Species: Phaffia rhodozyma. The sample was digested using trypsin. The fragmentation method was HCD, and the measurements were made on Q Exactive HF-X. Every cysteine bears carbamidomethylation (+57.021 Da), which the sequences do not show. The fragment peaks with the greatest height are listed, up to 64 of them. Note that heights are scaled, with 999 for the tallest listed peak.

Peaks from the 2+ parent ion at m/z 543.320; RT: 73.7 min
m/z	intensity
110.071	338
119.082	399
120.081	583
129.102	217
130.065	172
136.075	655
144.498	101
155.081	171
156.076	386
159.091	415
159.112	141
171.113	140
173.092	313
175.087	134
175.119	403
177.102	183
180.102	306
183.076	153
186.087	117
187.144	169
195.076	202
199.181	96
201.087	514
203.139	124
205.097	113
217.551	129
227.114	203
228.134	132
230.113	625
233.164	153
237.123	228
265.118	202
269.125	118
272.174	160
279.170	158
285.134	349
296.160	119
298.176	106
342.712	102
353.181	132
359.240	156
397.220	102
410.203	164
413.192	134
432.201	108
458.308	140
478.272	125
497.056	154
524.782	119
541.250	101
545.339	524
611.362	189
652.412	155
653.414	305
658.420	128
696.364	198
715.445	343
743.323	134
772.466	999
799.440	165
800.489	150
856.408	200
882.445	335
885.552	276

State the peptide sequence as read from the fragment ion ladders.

Neutral mass 1084.625 Da (precursor m/z 543.320, 2+).

y series, reading in from the C-terminus, initial value water plus a proton (19.018):
y1 175.119: +156.101 = R
y3 359.240: +184.121 = tentatively A + L/I, order unknown
y4 458.308: +99.068 = V
y5 545.339: +87.031 = S
y6 658.420: +113.081 = L/I
y7 715.445: +57.025 = G
y8 772.466: +57.021 = G
y9 885.552: +113.086 = L/I
From the final y ion to the full peptide (MH+): 200.08 = tentatively A + E, order unknown

From these steps alone: [gap 200.08]LGGLSV[gap 184.121]R. I and L are not distinguished.

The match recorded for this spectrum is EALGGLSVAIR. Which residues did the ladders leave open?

200.08: EA, 200.080 by calculation
184.121: AI, 184.121 by calculation
Whole peptide: calculated 1084.624 Da, measured 1084.625.

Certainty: 0.99
Peaks accounted for:
* 173.092 = a2
* 175.119 = y1
* 183.076 = b2-H2O
* 201.087 = b2
* 228.134 = int LGG
* 296.160 = b3-H2O
* 353.181 = b4-H2O
* 359.240 = y3
* 410.203 = b5-H2O
* 458.308 = y4
* 545.339 = y5
* 658.420 = y6
* 715.445 = y7
* 772.466 = y8
* 885.552 = y9